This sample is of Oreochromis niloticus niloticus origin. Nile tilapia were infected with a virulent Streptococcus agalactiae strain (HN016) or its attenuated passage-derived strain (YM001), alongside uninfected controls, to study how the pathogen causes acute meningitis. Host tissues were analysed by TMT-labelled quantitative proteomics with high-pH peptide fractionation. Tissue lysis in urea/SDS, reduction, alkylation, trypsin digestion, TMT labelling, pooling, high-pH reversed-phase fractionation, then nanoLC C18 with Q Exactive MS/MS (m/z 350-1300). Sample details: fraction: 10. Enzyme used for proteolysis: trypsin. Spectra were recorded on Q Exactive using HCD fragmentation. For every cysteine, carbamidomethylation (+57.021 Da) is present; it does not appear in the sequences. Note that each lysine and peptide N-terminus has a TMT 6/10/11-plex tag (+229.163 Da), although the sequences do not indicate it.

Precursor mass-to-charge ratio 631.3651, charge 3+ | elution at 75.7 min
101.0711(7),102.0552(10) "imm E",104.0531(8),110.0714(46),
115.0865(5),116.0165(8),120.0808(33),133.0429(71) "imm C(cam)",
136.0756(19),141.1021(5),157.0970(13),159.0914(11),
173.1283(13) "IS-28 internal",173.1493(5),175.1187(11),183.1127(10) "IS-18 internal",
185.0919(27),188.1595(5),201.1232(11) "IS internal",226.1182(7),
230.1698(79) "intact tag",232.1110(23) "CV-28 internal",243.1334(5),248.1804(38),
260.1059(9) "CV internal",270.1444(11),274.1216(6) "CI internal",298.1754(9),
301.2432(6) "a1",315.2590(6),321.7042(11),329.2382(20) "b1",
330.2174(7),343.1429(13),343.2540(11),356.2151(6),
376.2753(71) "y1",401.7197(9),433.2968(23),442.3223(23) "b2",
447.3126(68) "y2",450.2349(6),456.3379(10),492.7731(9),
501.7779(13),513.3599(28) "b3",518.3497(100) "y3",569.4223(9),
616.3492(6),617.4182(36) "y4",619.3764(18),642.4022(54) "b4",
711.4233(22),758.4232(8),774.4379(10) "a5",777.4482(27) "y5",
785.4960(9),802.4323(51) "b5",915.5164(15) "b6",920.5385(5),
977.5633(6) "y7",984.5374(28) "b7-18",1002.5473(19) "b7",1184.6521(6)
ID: VLAECISLCVAAK
ID confidence: secure
PTMs: only the fixed ones
Elemental formula: C77[13C]8H148N18[15N]2O23S2
Calculated monoisotopic mass: 1891.0677 Da
Intensity explained: 62%
Backbone bonds with an ion: 12 of 12
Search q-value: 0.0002
Residues the ladder does not order: none